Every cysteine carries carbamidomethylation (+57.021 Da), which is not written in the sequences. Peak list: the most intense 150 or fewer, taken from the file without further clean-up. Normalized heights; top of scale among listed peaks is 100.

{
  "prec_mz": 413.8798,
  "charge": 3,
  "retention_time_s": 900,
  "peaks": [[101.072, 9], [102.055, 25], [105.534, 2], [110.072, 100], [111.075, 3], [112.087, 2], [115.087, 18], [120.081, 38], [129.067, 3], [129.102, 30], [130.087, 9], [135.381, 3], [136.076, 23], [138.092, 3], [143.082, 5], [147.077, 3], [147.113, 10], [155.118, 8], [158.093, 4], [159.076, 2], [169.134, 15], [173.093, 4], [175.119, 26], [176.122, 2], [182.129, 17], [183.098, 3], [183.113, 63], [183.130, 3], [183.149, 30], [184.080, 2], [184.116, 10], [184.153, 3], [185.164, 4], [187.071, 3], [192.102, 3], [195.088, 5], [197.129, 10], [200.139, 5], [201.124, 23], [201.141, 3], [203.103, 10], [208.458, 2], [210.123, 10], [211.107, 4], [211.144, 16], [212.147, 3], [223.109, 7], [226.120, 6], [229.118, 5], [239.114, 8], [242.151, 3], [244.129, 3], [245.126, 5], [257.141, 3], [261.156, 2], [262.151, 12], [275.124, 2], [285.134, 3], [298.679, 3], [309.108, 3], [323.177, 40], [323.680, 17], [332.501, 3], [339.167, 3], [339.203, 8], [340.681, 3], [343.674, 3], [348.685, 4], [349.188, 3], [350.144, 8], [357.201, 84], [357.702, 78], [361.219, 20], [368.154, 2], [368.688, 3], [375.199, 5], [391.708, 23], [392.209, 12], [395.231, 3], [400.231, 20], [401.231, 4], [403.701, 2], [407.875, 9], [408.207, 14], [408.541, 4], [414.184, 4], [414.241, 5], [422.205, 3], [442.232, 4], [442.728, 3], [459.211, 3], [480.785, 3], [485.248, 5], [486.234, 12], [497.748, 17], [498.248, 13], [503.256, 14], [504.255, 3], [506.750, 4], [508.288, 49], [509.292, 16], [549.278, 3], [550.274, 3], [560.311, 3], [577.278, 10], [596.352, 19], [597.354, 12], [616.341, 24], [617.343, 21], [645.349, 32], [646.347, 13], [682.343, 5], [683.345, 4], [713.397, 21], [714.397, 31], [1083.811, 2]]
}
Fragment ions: 175.119 y1, 262.151 y2, 361.219 y3, 508.288 y4, 645.349 y5, 323.177 y5^2+, 391.708 y6^2+, 442.232 y7^2+, 506.750 y8^2+, 158.093 y1-NH3, 245.126 y2-NH3, 497.748 y8-H2O^2+, 210.123 b2-H2O, 211.107 b2-NH3, 339.167 b3-H2O, 577.278 b5-H2O, 101.072 a1, 200.139 a2, 407.875 precursor-H2O^3+, 408.207 precursor-NH3^3+, 350.144 internal ETH-H2O, 368.154 internal ETH, 102.055 imm(E), 110.072 imm(H), 112.087 imm(R-NH3), 120.081 imm(F), 111.075 imm(H) 13C, 176.122 y1 13C, 323.680 y5^2+ 13C, 392.209 y6^2+ 13C, 408.541 precursor-NH3^3+ 13C, 498.248 y8-H2O^2+ 13C, 509.292 y4 13C, 646.347 y5 13C
Proposed peptides:
- QVETHHFVSR [99%]
Molecular formula: C54H82N18O16 | Monoisotopic mass: 1238.6156 Da | Precursor mass error: +1.6 ppm | Share of listed intensity explained: 40% | Bonds covered: 8 of 9 | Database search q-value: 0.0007 | Neutral mass: 1238.618 Da

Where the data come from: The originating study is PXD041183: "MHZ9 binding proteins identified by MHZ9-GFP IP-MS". Species: Oryza sativa. The study identifies proteins that bind the rice protein MHZ9 by immunoprecipitation and mass spectrometry. Ethylene-treated etiolated seedlings expressing GFP-MHZ9 were to be compared with wild-type seedlings as negative control. Sample conditions: material: etiolated seedlings; treatment: ethylene; dose: 10 μL/L; time: 8 h ethylene, 2-day-old seedlings; extract: GFP-Trap immunoprecipitation. Protein cleavage by trypsin. Acquisition instrument: Q Exactive.